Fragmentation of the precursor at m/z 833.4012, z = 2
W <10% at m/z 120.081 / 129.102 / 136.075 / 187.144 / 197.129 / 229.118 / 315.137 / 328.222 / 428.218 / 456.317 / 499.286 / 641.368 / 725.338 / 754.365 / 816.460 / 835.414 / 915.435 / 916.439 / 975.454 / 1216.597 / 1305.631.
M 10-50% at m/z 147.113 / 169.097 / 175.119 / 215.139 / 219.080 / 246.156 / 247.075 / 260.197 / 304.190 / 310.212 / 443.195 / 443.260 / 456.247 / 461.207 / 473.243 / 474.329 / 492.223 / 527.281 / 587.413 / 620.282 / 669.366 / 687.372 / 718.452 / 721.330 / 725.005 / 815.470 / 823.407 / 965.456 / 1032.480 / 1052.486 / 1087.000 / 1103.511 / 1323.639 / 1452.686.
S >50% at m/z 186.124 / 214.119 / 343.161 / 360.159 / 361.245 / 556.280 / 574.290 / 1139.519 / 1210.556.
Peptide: NVELASSMITQMDAR (high)
PTMs: none; Formula: C67H116N20O25S2; Calculated monoisotopic mass: 1664.7862 Da; Precursor error: +1.0 ppm; Intensity explained: 39%; Backbone bonds with an ion: 11 of 14; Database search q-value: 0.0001; Protein match: General secretion pathway protein D (gspD, P74189); Location: 408-422; Order not shown by the fragments: N1-V2, M8-I9, M12-D13
Matched peaks: 1139.519 y10; 1210.556 y11; 186.124 a2; 214.119 b2; 343.161 b3; 1052.486 y9; 1323.639 y12; 721.330 y6; 246.156 y2; 1452.686 y13; 965.456 y8; 175.119 y1; 456.247 b4; 527.281 b5; 492.223 y4; 620.282 y5; 499.286 a5

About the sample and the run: The sample under study is from Synechocystis sp. PCC 6803 substr. GT-I. Conditions of this sample: strain: PCC 6803 substrain GT-I; material: cells; medium: BG-11; setting: turbidostat photobioreactor, artificial day-night light regime, 7% CO2. Enzyme used for proteolysis: trypsin. Instrument used: Q Exactive HF. Fragmentation used: HCD.